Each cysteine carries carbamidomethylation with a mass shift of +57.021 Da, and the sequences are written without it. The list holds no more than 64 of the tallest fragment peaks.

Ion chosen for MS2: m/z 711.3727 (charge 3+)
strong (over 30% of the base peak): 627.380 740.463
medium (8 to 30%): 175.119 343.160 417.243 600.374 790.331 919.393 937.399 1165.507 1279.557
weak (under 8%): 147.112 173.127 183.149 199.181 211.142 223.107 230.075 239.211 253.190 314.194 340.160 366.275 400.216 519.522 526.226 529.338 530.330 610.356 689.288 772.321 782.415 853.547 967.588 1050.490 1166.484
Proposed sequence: TTHADYTFLDNLIPLLER
Posterior probability: 0.99
Molecular formula: C97H150N24O30; Monoisotopic mass: 2131.0950 Da; Precursor error: +0.6 ppm; Matched intensity: 87%; Cleavages seen: 13 of 17; Cleavage: one end was not made by the enzyme
Assigned peaks:
627.380,y5
740.463,y6
175.119,y1
937.399,b8
1165.507,b10
1279.557,b11
790.331,b7
343.160,internal LDN
919.393,b8-H2O
417.243,y3
772.321,b7-H2O
530.330,y4
1050.490,b9
967.588,y8
689.288,b6
211.142,internal IP
230.075,internal DN
853.547,y7
314.194,y5++
183.149,internal IP-CO
526.226,b5
400.216,y3-NH3
610.356,y5-NH3
340.160,b3

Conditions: The study's record names Aedes aegypti and Dengue virus. The digestion used trypsin.